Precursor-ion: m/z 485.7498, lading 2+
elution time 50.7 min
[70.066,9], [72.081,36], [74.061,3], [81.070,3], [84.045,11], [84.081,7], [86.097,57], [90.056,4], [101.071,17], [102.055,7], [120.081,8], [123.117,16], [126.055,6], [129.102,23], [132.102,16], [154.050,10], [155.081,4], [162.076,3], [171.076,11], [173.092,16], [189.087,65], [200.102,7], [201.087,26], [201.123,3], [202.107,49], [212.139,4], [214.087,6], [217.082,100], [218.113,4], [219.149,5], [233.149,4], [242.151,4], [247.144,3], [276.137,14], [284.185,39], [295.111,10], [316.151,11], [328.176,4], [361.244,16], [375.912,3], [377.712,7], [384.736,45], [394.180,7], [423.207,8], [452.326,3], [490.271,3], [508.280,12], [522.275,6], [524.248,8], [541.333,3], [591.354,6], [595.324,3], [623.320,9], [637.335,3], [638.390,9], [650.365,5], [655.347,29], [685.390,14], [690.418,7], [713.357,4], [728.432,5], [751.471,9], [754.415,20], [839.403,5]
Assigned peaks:
132.10,y1
233.15,y2
361.24,y3
508.28,y4
655.35,y5
328.18,y5 2+
754.42,y6
377.71,y6 2+
217.08,b2
316.15,b3
839.40,b7
490.27,y4-H2O
591.35,y5-CH4SO
637.34,y5-H2O
690.42,y6-CH4SO
189.09,a2
219.15,VF-CO internal
247.14,VF internal
276.14,M(ox)K internal
295.11,FM(ox) internal
394.18,VFM(ox) internal
423.21,FM(ox)K internal
522.28,VFM(ox)K internal
72.08,immonium V
74.06,immonium T
84.05,immonium E-H2O
84.08,immonium K-NH3
86.10,immonium L/I
102.06,immonium E
120.08,immonium F
First choice: SEVFM(ox)KTL
Estimated probability: 99%
Also possible: none close
PTMs: oxidation on M5
Error: +1.0 ppm
Explained intensity: 56%
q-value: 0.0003

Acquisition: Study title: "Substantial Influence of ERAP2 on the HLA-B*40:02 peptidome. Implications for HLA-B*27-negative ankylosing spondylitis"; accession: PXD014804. The sample comes from Homo sapiens. Sample details: strain: HMy2.C1R transfected with HLA-B*40:02; material: B lymphoblastoid cells; extract: HLA class I-bound peptides (W6/32 immunoaffinity, acid elution). Undigested sample; no protease applied. The fragmentation method was HCD, and the measurements were made on Q Exactive.